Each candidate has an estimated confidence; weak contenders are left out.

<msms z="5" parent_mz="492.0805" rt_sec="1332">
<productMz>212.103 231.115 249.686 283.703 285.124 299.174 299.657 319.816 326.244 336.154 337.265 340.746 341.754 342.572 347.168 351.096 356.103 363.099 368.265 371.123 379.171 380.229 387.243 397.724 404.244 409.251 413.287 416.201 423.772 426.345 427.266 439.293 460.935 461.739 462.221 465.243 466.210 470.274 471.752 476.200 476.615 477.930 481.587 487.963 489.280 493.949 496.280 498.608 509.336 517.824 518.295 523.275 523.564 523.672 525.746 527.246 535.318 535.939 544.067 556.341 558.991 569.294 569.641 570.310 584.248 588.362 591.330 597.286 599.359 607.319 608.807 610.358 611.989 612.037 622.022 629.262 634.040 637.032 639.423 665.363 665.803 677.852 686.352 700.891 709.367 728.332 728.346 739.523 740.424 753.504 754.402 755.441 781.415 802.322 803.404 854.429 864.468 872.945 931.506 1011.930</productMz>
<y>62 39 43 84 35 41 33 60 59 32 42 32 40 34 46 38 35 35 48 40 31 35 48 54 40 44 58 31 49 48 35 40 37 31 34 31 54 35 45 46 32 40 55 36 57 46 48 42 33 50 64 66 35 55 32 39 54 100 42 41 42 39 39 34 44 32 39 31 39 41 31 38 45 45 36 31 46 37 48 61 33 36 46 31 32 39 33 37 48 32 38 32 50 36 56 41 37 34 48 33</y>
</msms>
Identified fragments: 404.24 [y4] | 518.30 [y5 +N] | 665.36 [y6 +F] | 489.28 [y9^2 +PKS] | 686.35 [y12^2 +HQE] | 481.59 [y13^3 +A] | 803.40 [y14^2 +Y] | 535.94 [y14^3] | 299.17 [b3 +[Acetyl]-AGK] | 427.27 [b4 +K] | 639.42 [b6 +VL] | 740.42 [b13^2] | 493.95 [b13^3] | 677.85 [y12-NH3^2] | 409.25 [b4-H2O]
Interpretation: [Acetyl]-AGKKVLIVYAHQEPKSFNGSLK
Confidence: 90%
Chemical formula: C113H182N30O31; Monoisotopic mass: 2455.3587 Da; Precursor mass error: +3.0 ppm; Intensity explained: 18%; Cleavages seen: 10 of 21; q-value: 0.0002; Source protein: Ribosyldihydronicotinamide dehydrogenase [quinone] (Nqo2, Q9JI75); Residues: 2-23; Stretches of unproven order: A1-K3, V5-L6, I7-V8, H11-E13, P14-S16, G19-K22

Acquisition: This one is from Mus musculus. The sample: material: kidney; extract: endogenous peptide extract. Digestion: none; peptides measured without protease treatment. Instrument used: timsTOF HT.